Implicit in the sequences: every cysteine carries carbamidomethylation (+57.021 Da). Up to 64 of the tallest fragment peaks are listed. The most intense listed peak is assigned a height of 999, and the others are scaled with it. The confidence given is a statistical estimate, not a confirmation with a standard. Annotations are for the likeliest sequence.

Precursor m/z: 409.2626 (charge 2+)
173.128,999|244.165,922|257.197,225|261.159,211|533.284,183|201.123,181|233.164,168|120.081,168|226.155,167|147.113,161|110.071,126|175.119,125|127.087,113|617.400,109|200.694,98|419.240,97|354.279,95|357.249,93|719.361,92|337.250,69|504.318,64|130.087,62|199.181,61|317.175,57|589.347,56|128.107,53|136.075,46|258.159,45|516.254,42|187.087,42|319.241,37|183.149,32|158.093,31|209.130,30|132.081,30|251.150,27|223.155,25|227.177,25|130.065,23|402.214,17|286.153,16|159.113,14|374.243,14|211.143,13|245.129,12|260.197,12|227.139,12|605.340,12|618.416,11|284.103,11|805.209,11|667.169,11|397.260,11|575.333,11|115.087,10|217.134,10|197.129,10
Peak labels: 147.113 -> y1 +K | 244.165 -> y2 +P | 357.249 -> y3 +I | 504.318 -> y4 +F | 617.400 -> y5 +L | 201.123 -> b2 +SL | 130.087 -> y1-NH3 | 226.155 -> y2-H2O | 227.139 -> y2-NH3 | 173.128 -> a2 | 183.149 -> IP-CO internal | 199.181 -> LL-CO internal | 211.143 -> IP internal | 227.177 -> LL internal | 233.164 -> LF-CO internal | 261.159 -> LF internal | 374.243 -> LLF internal | 120.081 -> Imm-F
First choice: SLLFIPK
Confidence: 99%
Mods: none | Elemental formula: C41H68N8O9 | Calculated mass: 816.5109 Da | Mass error: -0.3 ppm | Intensity explained: 64% | Backbone bonds with an ion: 5 of 6 | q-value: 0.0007 | Protein match: Heat shock protein 83 (412150, A0A7M7R608) | Position in protein: 393-399 | Precursor neutral mass: 816.511 Da | Order taken from the database: S1-L2

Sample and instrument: The analysed material came from Apis mellifera. Enzyme used for proteolysis: trypsin. The spectra were recorded on Q Exactive.